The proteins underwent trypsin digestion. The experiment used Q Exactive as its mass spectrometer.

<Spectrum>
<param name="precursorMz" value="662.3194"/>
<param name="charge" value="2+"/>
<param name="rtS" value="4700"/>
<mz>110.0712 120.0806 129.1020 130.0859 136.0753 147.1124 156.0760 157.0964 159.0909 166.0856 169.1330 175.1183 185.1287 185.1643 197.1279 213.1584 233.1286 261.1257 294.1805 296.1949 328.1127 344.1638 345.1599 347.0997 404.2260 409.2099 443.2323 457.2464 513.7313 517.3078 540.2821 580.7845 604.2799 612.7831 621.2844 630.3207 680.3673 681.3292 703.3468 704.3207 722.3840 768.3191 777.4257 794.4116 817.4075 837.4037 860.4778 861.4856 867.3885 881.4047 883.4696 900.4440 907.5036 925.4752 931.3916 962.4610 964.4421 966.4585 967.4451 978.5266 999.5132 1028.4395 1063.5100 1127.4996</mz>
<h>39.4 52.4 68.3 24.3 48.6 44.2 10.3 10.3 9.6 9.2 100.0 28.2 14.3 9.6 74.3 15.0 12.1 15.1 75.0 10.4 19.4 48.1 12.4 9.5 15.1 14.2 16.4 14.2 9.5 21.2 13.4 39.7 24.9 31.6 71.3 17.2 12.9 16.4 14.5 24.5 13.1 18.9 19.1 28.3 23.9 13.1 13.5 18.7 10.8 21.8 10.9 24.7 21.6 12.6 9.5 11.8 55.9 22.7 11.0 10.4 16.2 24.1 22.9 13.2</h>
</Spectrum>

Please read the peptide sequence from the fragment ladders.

The neutral mass of the precursor (m/z 662.3194, 2+) is 1322.624 Da.

Starting from water plus a proton (19.018), the y series reads from the C-terminus:
y1 147.1124: +128.0946 = K
y2 294.1805: +147.0681 = F
y3 409.2099: +115.0294 = D
y5 621.2844: +212.0745 = tentatively D + P, order unknown
y6 768.3191: +147.0347 = M(+15.99)
y7 881.4047: +113.0856 = L/I
y8 1028.4395: +147.0348 = M(+15.99)
y9 1127.4996: +99.0601 = V
Taking the last y ion from MH+ leaves 196.13 = tentatively P + V, order unknown

b series (read from the N-terminus; start 1.007, a proton):
b2 197.1279: +196.1206 = tentatively P + V, order unknown
b3 296.1949: +99.0670 = V
b4 443.2323: +147.0374 = M(+15.99)
b6 703.3468: +260.1145 = tentatively L/I + M(+15.99), or P + Y, order unknown

Sequence with mass gaps: (196.1206 Da)VM[Oxidation]LM[Oxidation](212.0745 Da)DFK. L = Leu or Ile.

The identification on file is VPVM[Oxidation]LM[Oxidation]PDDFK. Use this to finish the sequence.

VP accounts for the 196.1206 gap (calc. 196.121).
PD accounts for the 212.0745 gap (calc. 212.080).
Peptide mass: 1322.625 Da (calculated).

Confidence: 0.99
Identified fragments: y1 +K = 147.1124 | y2 +F = 294.1805 | y3 +D = 409.2099 | y5 +PD = 621.2844 | y6 +M[Oxidation] = 768.3191 | y7 +L = 881.4047 | y8 +M[Oxidation] = 1028.4395 | y9 +V = 1127.4996 | y10^2 +P = 612.7831 | b2 +VP = 197.1279 | b3 +V = 296.1949 | b4 +M[Oxidation] = 443.2323 | b6 +LM[Oxidation] = 703.3468 | y1-H2O = 129.1020 | y1-NH3 = 130.0859 | y6-CH4SO = 704.3207 | y7-CH4SO = 817.4075 | y8-CH4SO = 964.4421 | y9-CH4SO = 1063.5100 | y10-CH4SO^2 = 580.7845 | y10-NH3^2 = 604.2799 | b9-CH4SO = 966.4585 | a2 = 169.1330 | p-CH4SO^2 = 630.3207 | internal M[Oxidation]L = 261.1257 | internal PDD = 328.1127 | internal PVM[Oxidation] = 344.1638 | internal PVM[Oxidation]L = 457.2464 | Imm-F = 120.0806